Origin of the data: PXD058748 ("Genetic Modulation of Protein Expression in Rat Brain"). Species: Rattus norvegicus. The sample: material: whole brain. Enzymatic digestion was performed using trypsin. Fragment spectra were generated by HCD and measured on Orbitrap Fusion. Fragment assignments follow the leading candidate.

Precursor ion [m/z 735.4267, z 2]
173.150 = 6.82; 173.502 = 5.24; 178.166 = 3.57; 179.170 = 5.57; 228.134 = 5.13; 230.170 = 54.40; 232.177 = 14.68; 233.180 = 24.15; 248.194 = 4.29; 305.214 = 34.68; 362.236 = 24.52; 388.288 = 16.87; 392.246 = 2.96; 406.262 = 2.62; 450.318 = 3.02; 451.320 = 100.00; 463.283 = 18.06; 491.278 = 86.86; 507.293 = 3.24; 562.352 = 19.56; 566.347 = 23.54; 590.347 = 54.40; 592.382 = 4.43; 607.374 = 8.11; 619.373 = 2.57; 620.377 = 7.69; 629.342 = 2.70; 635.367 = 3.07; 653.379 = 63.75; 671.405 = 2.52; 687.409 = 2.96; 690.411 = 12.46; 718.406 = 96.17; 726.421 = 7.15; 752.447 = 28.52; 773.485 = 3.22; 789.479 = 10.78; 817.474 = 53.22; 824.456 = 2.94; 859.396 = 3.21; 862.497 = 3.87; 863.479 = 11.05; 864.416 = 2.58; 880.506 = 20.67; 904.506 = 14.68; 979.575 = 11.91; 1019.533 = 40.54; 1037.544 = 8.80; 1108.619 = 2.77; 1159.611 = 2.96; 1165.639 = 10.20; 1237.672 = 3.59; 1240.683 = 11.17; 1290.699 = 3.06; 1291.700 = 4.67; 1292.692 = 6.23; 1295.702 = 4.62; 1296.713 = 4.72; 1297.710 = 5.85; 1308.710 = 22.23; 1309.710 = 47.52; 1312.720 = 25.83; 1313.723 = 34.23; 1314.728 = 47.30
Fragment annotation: 451.32: y1 +K[TMTpro], 566.35: y2 +D, 653.38: y3 +S, 752.45: y4 +V, 880.51: y5 +Q, 979.58: y6 +V, 1108.62: y7 +E, 362.24: b1 +[TMTpro]-G, 491.28: b2 +E, 590.35: b3 +V, 718.41: b4 +Q, 817.47: b5 +V, 904.51: b6 +S, 1019.53: b7 +D, 635.37: y3-H2O, 862.50: y5-H2O, 863.48: y5-NH3, 463.28: a2, 562.35: a3, 690.41: a4, 789.48: a5, 726.42: precursor-H2O^2, 228.13: internal VQ, 305.21: intact tag
Sequences that fit: {"[TMTpro]-GEVQVSDK[TMTpro]": 0.99}
PTMs: a TMTpro tag on the N-terminus and a TMTpro tag on K8
Theoretical neutral mass: 1468.8383 Da
Intensity explained: 63%
Backbone bonds with an ion: 7 of 7
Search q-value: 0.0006
Protein: Ribosome maturation protein SBDS (Sbds, Q5RK30)
Stretches of unproven order: none